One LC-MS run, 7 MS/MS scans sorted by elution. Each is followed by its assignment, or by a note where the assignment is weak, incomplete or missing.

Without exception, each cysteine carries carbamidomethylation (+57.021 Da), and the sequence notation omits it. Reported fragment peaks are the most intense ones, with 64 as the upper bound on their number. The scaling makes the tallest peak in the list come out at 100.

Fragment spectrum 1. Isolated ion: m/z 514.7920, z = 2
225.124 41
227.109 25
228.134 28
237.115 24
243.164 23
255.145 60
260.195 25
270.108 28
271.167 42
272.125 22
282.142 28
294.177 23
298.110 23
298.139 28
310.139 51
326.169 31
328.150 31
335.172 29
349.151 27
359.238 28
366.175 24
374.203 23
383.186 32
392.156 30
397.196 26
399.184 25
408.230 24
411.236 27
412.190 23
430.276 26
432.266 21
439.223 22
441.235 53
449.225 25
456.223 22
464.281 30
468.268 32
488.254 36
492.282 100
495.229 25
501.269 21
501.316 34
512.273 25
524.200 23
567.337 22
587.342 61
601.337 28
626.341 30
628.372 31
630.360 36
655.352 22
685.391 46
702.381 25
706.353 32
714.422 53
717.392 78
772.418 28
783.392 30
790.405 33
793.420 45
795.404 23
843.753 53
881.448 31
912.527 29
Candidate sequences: unidentified

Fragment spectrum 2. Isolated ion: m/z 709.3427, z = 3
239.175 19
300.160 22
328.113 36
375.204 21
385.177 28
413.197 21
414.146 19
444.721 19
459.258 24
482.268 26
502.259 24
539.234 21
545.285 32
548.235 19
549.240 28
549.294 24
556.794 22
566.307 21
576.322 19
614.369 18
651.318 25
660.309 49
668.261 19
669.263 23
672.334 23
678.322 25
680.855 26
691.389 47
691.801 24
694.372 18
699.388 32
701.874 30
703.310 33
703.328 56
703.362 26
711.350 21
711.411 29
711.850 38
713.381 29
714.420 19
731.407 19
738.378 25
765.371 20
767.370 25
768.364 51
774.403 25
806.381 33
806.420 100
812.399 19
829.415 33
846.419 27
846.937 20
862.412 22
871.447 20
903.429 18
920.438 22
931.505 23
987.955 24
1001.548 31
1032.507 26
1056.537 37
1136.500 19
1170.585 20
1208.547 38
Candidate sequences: not identified

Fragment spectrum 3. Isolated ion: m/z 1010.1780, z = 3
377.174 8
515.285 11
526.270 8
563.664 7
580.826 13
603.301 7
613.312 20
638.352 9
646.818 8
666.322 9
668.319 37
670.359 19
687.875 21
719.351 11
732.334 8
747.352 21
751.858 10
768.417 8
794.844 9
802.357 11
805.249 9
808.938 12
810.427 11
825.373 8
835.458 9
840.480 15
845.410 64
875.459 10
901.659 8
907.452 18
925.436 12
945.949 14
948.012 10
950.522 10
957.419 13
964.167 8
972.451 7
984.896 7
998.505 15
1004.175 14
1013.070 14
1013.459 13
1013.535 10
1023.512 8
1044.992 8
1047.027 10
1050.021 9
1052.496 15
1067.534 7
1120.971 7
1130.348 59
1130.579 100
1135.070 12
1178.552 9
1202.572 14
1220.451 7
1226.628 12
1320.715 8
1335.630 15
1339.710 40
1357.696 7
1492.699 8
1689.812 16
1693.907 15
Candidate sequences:
* QAVLDSLIQEELPVGTPGQQSSFNISDR, 0.90
Marked peaks: 377.174 [y3] | 668.319 [y12++] | 747.352 [y14++] | 840.480 [b8] | 845.410 [y16++] | 925.436 [y8] | 950.522 [b9-H2O] | 1004.175 [precursor-H2O+++] | 1226.628 [b11] | 1335.630 [y12] | 1339.710 [b12] | 1689.812 [y16] | 1693.907 [b16]

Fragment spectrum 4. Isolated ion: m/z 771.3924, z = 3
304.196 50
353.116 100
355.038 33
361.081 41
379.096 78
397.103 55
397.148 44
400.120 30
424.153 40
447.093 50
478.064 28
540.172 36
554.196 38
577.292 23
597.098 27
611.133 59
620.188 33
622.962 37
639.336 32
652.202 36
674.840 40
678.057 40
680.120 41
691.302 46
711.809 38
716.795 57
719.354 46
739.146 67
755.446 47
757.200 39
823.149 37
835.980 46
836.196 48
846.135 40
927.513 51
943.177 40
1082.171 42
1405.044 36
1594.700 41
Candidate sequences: unknown

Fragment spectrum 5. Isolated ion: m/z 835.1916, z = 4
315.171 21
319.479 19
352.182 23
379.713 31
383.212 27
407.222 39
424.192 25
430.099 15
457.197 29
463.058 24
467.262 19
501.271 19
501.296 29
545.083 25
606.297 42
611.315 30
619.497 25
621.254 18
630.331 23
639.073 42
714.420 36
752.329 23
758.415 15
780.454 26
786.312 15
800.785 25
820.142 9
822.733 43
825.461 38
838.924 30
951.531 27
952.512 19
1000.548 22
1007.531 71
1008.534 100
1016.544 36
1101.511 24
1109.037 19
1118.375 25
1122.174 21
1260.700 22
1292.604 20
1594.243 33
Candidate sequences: not identified

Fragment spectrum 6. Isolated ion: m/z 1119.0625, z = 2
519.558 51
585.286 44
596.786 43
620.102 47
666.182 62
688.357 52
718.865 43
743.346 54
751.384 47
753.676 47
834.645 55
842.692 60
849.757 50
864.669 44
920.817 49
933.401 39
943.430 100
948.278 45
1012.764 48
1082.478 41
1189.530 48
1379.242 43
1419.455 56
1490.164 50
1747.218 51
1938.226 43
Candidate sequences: not identified

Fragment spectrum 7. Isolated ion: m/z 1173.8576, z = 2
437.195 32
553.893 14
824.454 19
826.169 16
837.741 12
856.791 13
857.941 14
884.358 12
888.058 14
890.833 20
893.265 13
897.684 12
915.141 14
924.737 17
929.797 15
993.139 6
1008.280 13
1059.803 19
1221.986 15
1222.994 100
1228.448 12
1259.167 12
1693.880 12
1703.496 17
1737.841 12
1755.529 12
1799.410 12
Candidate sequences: no confident match

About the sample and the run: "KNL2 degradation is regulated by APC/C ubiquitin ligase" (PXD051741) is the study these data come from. Taxon: Arabidopsis thaliana. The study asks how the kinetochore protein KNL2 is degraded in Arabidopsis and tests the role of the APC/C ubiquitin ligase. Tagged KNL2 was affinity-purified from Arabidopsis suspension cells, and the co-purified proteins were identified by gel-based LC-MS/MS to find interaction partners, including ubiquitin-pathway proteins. Sample conditions: extract: IgG bead affinity purification, in-gel tryptic digest. Enzyme: trypsin. Acquisition instrument: maXis.